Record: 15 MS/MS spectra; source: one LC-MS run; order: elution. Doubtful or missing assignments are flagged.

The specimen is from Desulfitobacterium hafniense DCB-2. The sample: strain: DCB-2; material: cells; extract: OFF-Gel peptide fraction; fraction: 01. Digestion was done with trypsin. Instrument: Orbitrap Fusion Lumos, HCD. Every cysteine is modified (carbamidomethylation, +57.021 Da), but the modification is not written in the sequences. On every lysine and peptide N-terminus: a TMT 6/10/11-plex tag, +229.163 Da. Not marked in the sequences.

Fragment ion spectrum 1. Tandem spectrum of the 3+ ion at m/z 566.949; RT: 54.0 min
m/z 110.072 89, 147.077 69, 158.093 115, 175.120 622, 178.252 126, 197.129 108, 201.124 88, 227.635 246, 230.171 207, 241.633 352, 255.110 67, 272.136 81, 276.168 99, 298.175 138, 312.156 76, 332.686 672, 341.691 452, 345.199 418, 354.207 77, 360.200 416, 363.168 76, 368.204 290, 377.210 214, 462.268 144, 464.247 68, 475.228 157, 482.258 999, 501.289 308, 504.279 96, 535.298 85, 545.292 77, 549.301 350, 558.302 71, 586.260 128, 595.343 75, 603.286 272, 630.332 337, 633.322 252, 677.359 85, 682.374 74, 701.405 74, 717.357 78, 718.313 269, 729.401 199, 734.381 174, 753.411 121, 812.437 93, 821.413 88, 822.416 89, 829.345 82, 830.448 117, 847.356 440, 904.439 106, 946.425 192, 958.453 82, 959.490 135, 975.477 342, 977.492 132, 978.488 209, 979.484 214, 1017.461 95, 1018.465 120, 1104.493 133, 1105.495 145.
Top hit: N(deam)HLSAVEDQDANR (prob. 0.99)
Matched intensity: 61% | From protein: Translation initiation factor IF-2 (infB, Q24UI6)
Ions assigned:
y1	175.12
y3	360.20
y4	475.23
y5	603.29
y6	718.31
y7	847.36
y8	946.43
y9	1017.46
y10	1104.49
b1	345.20
b2	482.26
b2^2+	241.63
b3	595.34
b3^2+	298.18
b4	682.37
b4^2+	341.69
b5	753.41
b5^2+	377.21
y1-NH3	158.09
y2-NH3	272.14
y5-NH3	586.26
y7-H2O	829.35
b2-H2O	464.25
b4-H2O^2+	332.69
b5-H2O^2+	368.20
int(LS)	201.12
H immonium	110.07
cleaved tag	230.17
y9 13C	1018.47
y10 13C	1105.50

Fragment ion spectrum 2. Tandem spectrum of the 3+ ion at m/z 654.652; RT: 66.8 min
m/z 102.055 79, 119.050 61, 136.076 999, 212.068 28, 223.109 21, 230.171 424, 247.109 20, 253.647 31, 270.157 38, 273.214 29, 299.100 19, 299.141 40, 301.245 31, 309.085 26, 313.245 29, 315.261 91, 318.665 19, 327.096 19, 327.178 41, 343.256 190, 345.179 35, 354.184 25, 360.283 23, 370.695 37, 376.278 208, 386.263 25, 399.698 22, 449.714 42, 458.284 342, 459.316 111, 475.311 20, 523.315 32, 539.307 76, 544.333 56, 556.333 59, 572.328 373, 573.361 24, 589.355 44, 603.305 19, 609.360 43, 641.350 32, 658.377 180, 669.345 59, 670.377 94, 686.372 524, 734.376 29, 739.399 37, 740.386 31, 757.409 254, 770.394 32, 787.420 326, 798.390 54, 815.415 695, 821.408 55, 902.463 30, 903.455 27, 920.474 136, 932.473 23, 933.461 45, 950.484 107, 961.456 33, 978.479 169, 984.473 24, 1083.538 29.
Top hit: IDNNEYYSNN(-nh3)M(ox)K (prob. 0.65); or IDNNEYYSN(-nh3)NM(ox)K (prob. 0.05); or none of these (prob. 0.30)
These differ only in where the modification sits.
Ions assigned for the first candidate:
y1	376.28
y2	523.32
y4	734.38
y5	821.41
y6	984.47
b1	343.26
b2	458.28
b3	572.33
b4	686.37
b5	815.42
b6	978.48
y2-CH4SO	459.32
y2-NH3^2+	253.65
y3-CH4SO	556.33
y3-NH3	603.31
y4-CH4SO	670.38
y5-CH4SO	757.41
y6-CH4SO	920.47
y7-CH4SO	1083.54
b4-NH3	669.35
b5-NH3	798.39
b6-NH3	961.46
a1	315.26
a3	544.33
a4	658.38
a5	787.42
a6	950.48
int(NN(-nh3))	212.07
int(SNN(-nh3))	299.10
E immonium	102.06
Y immonium	136.08
cleaved tag	230.17

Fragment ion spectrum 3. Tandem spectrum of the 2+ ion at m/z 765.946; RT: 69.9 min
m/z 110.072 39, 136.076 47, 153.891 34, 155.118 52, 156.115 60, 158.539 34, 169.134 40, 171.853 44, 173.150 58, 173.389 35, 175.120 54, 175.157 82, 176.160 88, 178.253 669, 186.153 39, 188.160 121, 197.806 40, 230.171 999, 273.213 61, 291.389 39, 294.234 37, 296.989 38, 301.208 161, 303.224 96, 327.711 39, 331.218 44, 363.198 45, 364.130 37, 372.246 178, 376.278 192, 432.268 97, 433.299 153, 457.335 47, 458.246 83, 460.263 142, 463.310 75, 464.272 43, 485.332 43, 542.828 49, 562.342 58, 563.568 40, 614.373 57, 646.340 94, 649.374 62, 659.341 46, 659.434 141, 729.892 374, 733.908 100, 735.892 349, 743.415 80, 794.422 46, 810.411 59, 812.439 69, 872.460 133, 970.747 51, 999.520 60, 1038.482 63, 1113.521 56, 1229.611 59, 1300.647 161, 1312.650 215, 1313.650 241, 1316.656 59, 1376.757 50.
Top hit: AAIEEEPVSK (prob. 0.99)
Matched intensity: 31% | From protein: Flagellar biosynthesis protein FlhF (Dhaf_4133, B8FTQ0)
Ions assigned:
y1	376.28
y2	463.31
y4	659.43
b1	301.21
b2	372.25
b3	485.33
b4	614.37
b5	743.42
b6	872.46
a1	273.21
a3	457.34
cleaved tag	230.17

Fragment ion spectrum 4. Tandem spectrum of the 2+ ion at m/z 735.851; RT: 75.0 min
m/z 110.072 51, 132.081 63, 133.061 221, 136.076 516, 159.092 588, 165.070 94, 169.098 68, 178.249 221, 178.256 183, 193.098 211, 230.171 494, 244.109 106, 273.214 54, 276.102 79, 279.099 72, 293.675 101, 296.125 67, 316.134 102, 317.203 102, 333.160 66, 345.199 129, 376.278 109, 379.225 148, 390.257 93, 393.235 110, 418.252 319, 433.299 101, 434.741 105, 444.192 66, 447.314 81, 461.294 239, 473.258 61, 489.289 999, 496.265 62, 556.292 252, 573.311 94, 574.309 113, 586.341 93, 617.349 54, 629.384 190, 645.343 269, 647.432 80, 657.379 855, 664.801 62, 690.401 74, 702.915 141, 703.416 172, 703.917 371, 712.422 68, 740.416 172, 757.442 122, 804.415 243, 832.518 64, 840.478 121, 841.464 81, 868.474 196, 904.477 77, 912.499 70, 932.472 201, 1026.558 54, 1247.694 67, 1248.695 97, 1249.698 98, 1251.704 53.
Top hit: STAPAM(ox)QWGYN (prob. 0.99)
Matched intensity: 58% | From protein: Small ribosomal subunit protein uS12 (rpsL, B8G1W1)
Ions assigned:
y1	133.06
y2	296.13
b1	317.20
b2	418.25
b3	489.29
b4	586.34
b5	657.38
b6	804.42
b7	932.47
y2-NH3	279.10
b6-CH4SO	740.42
b7-CH4SO	868.47
a2	390.26
a3	461.29
a5	629.38
a7	904.48
int(AP)	169.10
int(WG)	244.11
int(M(ox)Q)	276.10
int(PAM(ox))	316.13
int(PAM(ox)Q)	444.19
Y immonium	136.08
W immonium	159.09
cleaved tag	230.17

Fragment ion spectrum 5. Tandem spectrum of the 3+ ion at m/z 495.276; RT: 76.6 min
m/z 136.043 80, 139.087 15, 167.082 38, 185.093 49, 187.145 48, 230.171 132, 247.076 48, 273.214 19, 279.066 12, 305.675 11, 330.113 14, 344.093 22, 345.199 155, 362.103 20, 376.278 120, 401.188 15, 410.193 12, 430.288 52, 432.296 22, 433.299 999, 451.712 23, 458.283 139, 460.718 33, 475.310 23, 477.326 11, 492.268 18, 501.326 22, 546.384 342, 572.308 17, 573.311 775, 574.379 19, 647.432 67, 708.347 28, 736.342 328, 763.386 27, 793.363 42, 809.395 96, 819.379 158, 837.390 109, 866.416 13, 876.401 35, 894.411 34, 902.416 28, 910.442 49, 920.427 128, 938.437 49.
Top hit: DIDM(diox)TTLGK (prob. 0.90)
Matched intensity: 83% | From protein: Putative cell wall binding repeat 2-containing protein (Dhaf_4483, B8FWI6)
Ions assigned:
y1	376.28
y2	433.30
y3	546.38
y4	647.43
b1	345.20
b2	458.28
b3	573.31
b4	736.34
b5	837.39
b6	938.44
b5-H2O	819.38
b6-H2O	920.43
a2	430.29
a4	708.35
a5	809.40
a6	910.44
int(DM(diox))	279.07
cleaved tag	230.17

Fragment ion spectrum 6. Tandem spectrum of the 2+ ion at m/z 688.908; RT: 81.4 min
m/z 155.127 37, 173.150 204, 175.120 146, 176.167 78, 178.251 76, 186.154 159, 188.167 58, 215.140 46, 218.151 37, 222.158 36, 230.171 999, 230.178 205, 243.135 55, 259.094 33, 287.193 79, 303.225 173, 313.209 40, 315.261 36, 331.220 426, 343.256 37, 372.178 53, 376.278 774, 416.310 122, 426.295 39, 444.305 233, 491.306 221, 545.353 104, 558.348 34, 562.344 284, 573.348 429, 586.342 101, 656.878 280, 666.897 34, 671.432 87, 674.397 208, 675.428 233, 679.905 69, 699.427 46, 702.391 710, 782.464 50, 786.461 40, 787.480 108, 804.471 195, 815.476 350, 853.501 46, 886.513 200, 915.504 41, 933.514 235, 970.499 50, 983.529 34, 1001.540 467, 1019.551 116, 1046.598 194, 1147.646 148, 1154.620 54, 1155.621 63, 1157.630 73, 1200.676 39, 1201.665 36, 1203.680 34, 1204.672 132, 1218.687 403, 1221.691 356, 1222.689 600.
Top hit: TIEELADK (prob. 0.99)
Matched intensity: 64% | From protein: Urocanate reductase (Dhaf_3960, B8FSI5)
Ions assigned:
y1	376.28
y2	491.31
y3	562.34
y4	675.43
y5	804.47
y6	933.51
y7	1046.60
b1	331.22
b2	444.31
b3	573.35
b4	702.39
b5	815.48
b6	886.51
b7	1001.54
y5-H2O	786.46
y6-H2O	915.50
b2-H2O	426.30
b7-H2O	983.53
a1	303.23
a2	416.31
a3	545.35
a4	674.40
a5	787.48
p-H2O^2+	679.91
int(IE-CO)	215.14
int(IE)	243.14
int(EE)	259.09
int(IEE)	372.18
cleaved tag	230.17

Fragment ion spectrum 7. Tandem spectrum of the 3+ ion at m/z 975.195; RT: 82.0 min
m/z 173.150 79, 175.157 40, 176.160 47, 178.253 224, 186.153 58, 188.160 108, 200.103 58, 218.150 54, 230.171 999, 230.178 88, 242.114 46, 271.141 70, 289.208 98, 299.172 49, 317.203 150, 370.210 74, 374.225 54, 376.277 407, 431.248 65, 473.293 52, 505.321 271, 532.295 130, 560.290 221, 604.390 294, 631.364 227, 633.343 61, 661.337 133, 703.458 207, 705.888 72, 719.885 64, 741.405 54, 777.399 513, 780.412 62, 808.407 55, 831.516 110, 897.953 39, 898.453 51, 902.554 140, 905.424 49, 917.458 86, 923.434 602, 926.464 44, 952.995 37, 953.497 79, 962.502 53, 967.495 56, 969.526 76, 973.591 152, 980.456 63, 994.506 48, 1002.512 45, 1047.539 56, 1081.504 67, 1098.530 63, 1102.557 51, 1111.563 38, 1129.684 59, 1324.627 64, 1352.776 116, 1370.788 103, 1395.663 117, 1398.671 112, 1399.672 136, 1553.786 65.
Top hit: SGGETFDGTKDP(ox)QGVAAQVVEK (prob. 0.75); or none of these (prob. 0.25)
Ions assigned:
y1	376.28
y2	505.32
y3	604.39
y4	703.46
y5	831.52
y6	902.55
y7	973.59
y9	1129.68
y11	1370.79
b1	317.20
b2	374.23
b3	431.25
b4	560.29
b5	661.34
b6	808.41
b7	923.43
b8	980.46
b9	1081.50
b10^2+	719.89
b11	1553.79
b11^2+	777.40
b13^2+	897.95
b14^2+	926.46
y11-H2O	1352.78
b7-H2O	905.42
b14-H2O^2+	917.46
b16-H2O^2+	1002.51
b18-NH3^2+	1102.56
a1	289.21
a4	532.30
a5	633.34
a6	780.41
p-NH3^3+	969.53
int(AQ)	200.10
int(P(ox)Q)	242.11
int(AAQ)	271.14
int(AQV)	299.17
int(VAAQ)	370.21
int(KD)	473.29
int(DGTK)	631.36
cleaved tag	230.17
b13^2+ 13C	898.45

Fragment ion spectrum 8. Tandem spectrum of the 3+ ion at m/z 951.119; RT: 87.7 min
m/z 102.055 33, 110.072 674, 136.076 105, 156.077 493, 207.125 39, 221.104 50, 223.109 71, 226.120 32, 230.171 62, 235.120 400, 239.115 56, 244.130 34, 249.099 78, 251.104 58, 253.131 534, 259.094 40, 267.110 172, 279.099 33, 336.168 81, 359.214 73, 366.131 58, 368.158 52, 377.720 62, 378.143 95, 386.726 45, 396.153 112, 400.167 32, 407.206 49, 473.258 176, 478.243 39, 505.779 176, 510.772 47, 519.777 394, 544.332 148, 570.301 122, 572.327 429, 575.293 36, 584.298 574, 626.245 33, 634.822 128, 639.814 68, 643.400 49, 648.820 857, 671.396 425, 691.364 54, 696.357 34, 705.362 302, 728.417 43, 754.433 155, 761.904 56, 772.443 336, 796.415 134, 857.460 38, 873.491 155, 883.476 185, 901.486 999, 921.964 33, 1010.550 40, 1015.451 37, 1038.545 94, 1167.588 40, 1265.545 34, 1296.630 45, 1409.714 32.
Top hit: ENVVTEHEELLSYSYDATAAM(ox)PH (prob. 0.99)
Matched intensity: 92% | From protein: FAD linked oxidase domain protein (Dhaf_4518, B8FWM1)
Ions assigned:
y1	156.08
y2	253.13
y3	400.17
b1	359.21
b2	473.26
b3	572.33
b4	671.40
b5	772.44
b6	901.49
b7	1038.55
b7^2+	519.78
b8	1167.59
b8^2+	584.30
b9	1296.63
b9^2+	648.82
b10	1409.71
b10^2+	705.36
b11^2+	761.90
y2-H2O	235.12
y3-CH4SO	336.17
y4-CH4SO	407.21
y5-CH4SO	478.24
y10-CH4SO	1015.45
y12-CH4SO	1265.55
b5-H2O	754.43
b6-H2O	883.48
b7-H2O^2+	510.77
b8-H2O^2+	575.29
b9-H2O^2+	639.81
b10-H2O^2+	696.36
b12-H2O^2+	796.42
b14-NH3^2+	921.96
a3	544.33
a4	643.40
a6	873.49
a7	1010.55
int(SY-CO)	223.11
int(ATA-H2O)	226.12
int(EH-CO)	239.12
int(ATA)	244.13
int(EH-H2O)	249.10
int(SY)	251.10
int(EE)	259.09
int(EH)	267.11
int(YD)	279.10
int(SYD)	366.13
int(TEH)	368.16
int(EHE-H2O)	378.14
int(EHE)	396.15
E immonium	102.06
H immonium	110.07
Y immonium	136.08
cleaved tag	230.17

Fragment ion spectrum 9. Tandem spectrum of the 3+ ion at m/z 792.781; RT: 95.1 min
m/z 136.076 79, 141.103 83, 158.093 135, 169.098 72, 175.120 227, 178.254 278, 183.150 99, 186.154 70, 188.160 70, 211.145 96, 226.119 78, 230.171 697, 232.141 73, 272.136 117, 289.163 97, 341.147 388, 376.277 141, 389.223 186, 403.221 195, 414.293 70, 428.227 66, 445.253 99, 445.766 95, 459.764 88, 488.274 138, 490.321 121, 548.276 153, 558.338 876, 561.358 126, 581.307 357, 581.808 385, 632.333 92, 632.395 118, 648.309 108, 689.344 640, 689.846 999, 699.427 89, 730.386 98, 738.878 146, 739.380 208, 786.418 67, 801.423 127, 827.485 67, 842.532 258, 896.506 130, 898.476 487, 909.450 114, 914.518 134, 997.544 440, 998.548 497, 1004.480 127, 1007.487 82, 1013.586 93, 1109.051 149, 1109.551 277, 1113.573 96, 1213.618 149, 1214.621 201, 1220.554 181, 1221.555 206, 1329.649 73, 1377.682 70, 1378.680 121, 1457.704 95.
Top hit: AILGDQSVQETYPLAAGGK (prob. 0.90)
Matched intensity: 17% | From protein: Uncharacterized protein (Dhaf_0623, B8FV43)
Ions assigned:
y1	376.28
y3	490.32
y4	561.36
y5	632.40
y7	842.53
b2	414.29
b5	699.43
b6	827.49
b7	914.52
b8	1013.59
b7-H2O	896.51
Y immonium	136.08
cleaved tag	230.17

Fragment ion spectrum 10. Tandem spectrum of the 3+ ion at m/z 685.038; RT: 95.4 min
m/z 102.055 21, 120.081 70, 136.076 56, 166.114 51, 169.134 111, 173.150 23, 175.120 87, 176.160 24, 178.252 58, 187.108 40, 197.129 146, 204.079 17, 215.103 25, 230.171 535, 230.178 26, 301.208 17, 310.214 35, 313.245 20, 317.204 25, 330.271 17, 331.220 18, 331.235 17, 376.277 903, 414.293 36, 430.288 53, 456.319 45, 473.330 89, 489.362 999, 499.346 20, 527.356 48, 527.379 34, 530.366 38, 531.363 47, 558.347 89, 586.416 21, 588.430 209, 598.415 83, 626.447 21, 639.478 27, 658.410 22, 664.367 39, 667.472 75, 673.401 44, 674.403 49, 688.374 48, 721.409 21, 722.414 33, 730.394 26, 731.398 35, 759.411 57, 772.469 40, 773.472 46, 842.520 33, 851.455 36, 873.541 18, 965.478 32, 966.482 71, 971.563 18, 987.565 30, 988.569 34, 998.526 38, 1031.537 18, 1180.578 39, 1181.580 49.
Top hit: SLQYEDVDVVSIQAVR with an M+3 precursor (prob. 0.55); or SLQYEDVDVVSIQ(deam)AVR with an M+2 precursor (prob. 0.10); or none of these (prob. 0.35)
The 1 Da shift has two readings: isotope or deamidation.
Ions assigned for the first candidate:
y1	175.12
y6	673.40
y7	772.47
b1	317.20
b2	430.29
b3	558.35
b4	721.41
b6	965.48
E immonium	102.06
Y immonium	136.08
cleaved tag	230.17
y6 13C	674.40
b4 13C	722.41
y7 13C	773.47
b6 13C	966.48

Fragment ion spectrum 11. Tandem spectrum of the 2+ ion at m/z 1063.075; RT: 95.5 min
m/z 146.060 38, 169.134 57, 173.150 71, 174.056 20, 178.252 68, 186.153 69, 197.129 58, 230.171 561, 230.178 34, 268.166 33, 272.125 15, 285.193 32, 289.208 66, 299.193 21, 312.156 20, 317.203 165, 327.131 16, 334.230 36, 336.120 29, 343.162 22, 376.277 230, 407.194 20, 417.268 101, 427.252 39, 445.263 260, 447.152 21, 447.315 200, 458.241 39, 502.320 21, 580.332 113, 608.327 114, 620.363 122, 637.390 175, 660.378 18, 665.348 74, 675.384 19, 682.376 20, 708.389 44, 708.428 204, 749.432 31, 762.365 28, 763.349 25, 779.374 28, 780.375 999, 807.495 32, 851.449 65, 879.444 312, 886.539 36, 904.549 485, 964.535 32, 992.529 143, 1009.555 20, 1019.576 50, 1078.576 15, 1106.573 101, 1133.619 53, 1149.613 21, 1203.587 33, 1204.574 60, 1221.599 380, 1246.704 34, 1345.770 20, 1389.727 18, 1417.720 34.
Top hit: SQYGDVINDPVAW(kyn)AK (prob. 0.90)
Matched intensity: 89% | From protein: CO dehydrogenase/acetyl-CoA synthase delta subunit, TIM barrel (Dhaf_2793, B8FX98)
Ions assigned:
y1	376.28
y2	447.32
y3	637.39
y4	708.43
y5	807.50
y6	904.55
y7	1019.58
y8	1133.62
y9	1246.70
y10	1345.77
b1	317.20
b2	445.26
b3	608.33
b4	665.35
b5	780.38
b6	879.44
b7	992.53
b8	1106.57
b9	1221.60
b11	1417.72
y3-NH3	620.36
b2-H2O	427.25
b5-H2O	762.37
b5-NH3	763.35
b9-H2O	1203.59
b9-NH3	1204.57
a1	289.21
a2	417.27
a3	580.33
a6	851.45
a7	964.54
a8	1078.58
a11	1389.73
int(PV-CO)	169.13
int(PV)	197.13
int(PVA)	268.17
int(GDV)	272.13
int(DPV)	312.16
int(NDP)	327.13
int(YGD)	336.12
int(IND)	343.16
int(PVAW(kyn))	458.24
cleaved tag	230.17

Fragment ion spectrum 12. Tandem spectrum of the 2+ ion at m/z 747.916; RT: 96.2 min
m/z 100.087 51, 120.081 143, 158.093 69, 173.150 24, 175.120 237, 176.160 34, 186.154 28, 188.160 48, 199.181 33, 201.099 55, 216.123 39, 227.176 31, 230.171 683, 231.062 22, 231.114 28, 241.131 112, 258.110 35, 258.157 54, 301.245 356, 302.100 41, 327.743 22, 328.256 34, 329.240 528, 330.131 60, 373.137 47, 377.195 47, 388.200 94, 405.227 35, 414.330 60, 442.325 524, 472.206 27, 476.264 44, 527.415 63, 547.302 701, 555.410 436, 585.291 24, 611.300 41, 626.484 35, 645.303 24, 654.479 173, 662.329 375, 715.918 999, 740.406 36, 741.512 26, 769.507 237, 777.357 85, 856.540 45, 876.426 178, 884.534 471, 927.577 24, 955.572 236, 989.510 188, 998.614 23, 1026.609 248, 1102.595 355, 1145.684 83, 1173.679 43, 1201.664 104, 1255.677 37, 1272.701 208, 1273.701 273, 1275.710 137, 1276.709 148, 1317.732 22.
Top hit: VLIVDDAAFM(ox)R (prob. 0.99)
Matched intensity: 82% | From protein: Stage 0 sporulation protein A homolog (Dhaf_4140, B8FTQ6)
Ions assigned:
y1	175.12
y5	611.30
b1	329.24
b2	442.33
b3	555.41
b4	654.48
b5	769.51
b6	884.53
b7	955.57
b8	1026.61
b9	1173.68
y1-NH3	158.09
y2-CH4SO	258.16
y3-CH4SO	405.23
y4-CH4SO	476.26
y5-CH4SO	547.30
y6-CH4SO	662.33
y7-CH4SO	777.36
y8-CH4SO	876.43
y9-CH4SO	989.51
y10-CH4SO	1102.60
a1	301.25
a2	414.33
a3	527.42
a4	626.48
a5	741.51
a6	856.54
a7	927.58
a8	998.61
a9	1145.68
p-CH4SO^2+	715.92
int(DAA)	258.11
int(DDA)	302.10
int(VDD)	330.13
int(DDAA)	373.14
F immonium	120.08
cleaved tag	230.17

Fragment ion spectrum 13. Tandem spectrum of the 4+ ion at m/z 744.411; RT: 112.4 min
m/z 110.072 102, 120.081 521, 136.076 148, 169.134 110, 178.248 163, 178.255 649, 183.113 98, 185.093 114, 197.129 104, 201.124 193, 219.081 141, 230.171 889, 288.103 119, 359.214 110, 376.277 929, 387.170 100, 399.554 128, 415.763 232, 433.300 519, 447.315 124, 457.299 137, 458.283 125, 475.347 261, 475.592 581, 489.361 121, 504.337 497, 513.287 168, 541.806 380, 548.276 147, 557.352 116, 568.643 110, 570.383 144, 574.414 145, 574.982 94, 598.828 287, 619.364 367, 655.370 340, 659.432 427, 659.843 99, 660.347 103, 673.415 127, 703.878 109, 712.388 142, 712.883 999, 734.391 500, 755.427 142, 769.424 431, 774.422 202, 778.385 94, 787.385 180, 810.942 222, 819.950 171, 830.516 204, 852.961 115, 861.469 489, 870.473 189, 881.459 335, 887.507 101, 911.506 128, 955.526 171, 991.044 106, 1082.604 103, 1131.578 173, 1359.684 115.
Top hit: QKDHDNLN(deam)ITTVAALFDDAGK (prob. 0.98)
Matched intensity: 65% | From protein: Peptidoglycan-binding LysM (Dhaf_2242, B8FSR2)
Ions assigned:
y1	376.28
y2	433.30
y3	504.34
y4	619.36
y5	734.39
y6	881.46
b3	830.52
b3^2+	415.76
b5	1082.60
b5^2+	541.81
b6^2+	598.83
b6^3+	399.55
b7^2+	655.37
b8^2+	712.88
b8^3+	475.59
b9^2+	769.42
b9^3+	513.29
b10^2+	819.95
b11^2+	870.47
b13^2+	955.53
b14^2+	991.04
b8-H2O^2+	703.88
b10-H2O^2+	810.94
b11-H2O^2+	861.47
int(TV-H2O)	183.11
int(TV)	201.12
H immonium	110.07
F immonium	120.08
cleaved tag	230.17

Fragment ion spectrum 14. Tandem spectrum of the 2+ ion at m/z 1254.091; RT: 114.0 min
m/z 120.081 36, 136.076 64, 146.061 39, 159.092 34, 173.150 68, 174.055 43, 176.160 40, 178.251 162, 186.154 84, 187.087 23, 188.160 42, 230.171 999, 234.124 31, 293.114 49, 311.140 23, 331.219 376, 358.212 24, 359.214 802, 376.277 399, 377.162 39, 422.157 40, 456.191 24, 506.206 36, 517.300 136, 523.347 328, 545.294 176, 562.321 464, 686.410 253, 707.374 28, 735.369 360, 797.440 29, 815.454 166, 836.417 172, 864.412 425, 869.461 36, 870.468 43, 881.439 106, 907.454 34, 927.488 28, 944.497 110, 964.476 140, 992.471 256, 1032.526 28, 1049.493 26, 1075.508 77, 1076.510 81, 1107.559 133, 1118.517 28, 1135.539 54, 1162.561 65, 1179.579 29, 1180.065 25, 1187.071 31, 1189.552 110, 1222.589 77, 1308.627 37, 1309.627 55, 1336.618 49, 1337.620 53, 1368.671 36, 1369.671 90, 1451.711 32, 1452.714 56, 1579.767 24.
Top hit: EWW(kyn)EQM(ox)NFYEEYFK (prob. 0.90)
Matched intensity: 77% | From protein: Peptidoglycan-binding LysM (Dhaf_2242, B8FSR2)
Ions assigned:
y1	376.28
y2	523.35
y3	686.41
y4	815.45
y5	944.50
y6	1107.56
y8	1368.67
b1	359.21
b2	545.29
b3	735.37
b4	864.41
b5	992.47
y4-H2O	797.44
y9-CH4SO	1451.71
y10-CH4SO	1579.77
b6-CH4SO	1075.51
b7-CH4SO	1189.55
b8-CH4SO	1336.62
a1	331.22
a2	517.30
a3	707.37
a4	836.42
a5	964.48
int(YE)	293.11
int(FY)	311.14
int(WW(kyn))	377.16
int(YEE)	422.16
int(WW(kyn)E)	506.21
F immonium	120.08
Y immonium	136.08
W immonium	159.09
cleaved tag	230.17
b6-CH4SO 13C	1076.51
b8-CH4SO 13C	1337.62
y9-CH4SO 13C	1452.71

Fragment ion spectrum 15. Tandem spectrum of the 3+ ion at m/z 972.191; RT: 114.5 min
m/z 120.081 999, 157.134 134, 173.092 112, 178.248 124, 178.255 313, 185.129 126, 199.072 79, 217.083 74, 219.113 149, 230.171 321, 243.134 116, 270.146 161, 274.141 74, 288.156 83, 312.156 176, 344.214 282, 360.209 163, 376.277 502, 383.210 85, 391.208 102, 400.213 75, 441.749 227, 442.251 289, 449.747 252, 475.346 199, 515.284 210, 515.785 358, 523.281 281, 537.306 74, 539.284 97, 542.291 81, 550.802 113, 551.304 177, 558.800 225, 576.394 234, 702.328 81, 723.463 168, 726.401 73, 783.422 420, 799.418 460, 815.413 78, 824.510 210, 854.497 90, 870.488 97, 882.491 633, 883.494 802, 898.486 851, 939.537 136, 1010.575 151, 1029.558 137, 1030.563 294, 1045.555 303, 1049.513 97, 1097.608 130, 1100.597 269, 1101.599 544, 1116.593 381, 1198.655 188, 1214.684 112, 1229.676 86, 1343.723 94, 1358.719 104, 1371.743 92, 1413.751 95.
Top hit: NPP(ox)STGVFALESVTATSADTFTVK (prob. 0.25); or NP(ox)PSTGVFALESVTATSADTFTVK (prob. 0.25); or none of these (prob. 0.50)
These differ only in where the modification sits.
Ions assigned for the first candidate:
y1	376.28
y2	475.35
y3	576.39
y4	723.46
y5	824.51
y6	939.54
y7	1010.58
y8	1097.61
y9	1198.66
b1	344.21
b6	799.42
b7	898.49
b8	1045.56
b9	1116.59
b10	1229.68
b11	1358.72
y12-H2O^2+	726.40
a7	870.49
int(SVT-H2O)	270.15
int(TAT)	274.14
int(SVT)	288.16
F immonium	120.08
cleaved tag	230.17